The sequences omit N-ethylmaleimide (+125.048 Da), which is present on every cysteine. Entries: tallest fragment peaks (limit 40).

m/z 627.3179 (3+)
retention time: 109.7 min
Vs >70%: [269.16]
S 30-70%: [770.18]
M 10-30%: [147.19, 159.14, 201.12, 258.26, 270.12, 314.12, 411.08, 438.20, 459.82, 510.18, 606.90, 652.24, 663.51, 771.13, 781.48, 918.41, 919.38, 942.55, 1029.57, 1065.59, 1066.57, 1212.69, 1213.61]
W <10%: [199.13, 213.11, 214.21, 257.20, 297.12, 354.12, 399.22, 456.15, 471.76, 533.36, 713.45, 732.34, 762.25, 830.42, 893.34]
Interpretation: CIGGVIFFHETLYQK 99%
Elemental formula: C89H130N20O23S; Share of listed intensity explained: 65%; Bond coverage: 9 of 14; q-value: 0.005; Residues the ladder does not order: C1-I2, E10-Q14
Peaks accounted for: {"147.19": "y1", "201.12": "a1", "257.20": "y2-18", "258.26": "y2-17", "269.16": "b5-18^2+", "314.12": "a2", "399.22": "b3", "438.20": "y3 or b4-18", "456.15": "b4", "459.82": "y7^2+", "533.36": "y8^2+ or y4-18", "606.90": "y9^2+", "663.51": "y10^2+", "770.18": "y13^2+", "781.48": "y6", "918.41": "y7", "919.38": "y7 iso1", "1065.59": "y8", "1066.57": "y8 iso1", "1212.69": "y9", "1213.61": "y9 iso1"}

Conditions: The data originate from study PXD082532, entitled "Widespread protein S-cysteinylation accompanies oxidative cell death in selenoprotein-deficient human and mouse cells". The study covers Homo sapiens and Mus musculus. The study asks whether disrupting selenocysteine metabolism upstream of GPX4 drives oxidative cell death, measuring protein S-cysteinylation. PSTK-knockout human HT-1080 cells and Txnrd1-knockout mouse Pfa1 cells were treated with or without buthionine sulfoximine to deplete glutathione, in the presence of liproxstatin-1, and cysteinylated, NEM-capped and unmodified cysteines were quantified in the same run. enzyme=trypsin. How were the spectra acquired? On Orbitrap Fusion Lumos, using HCD. Fragments were measured at unit resolution, so match them within 0.5 m/z.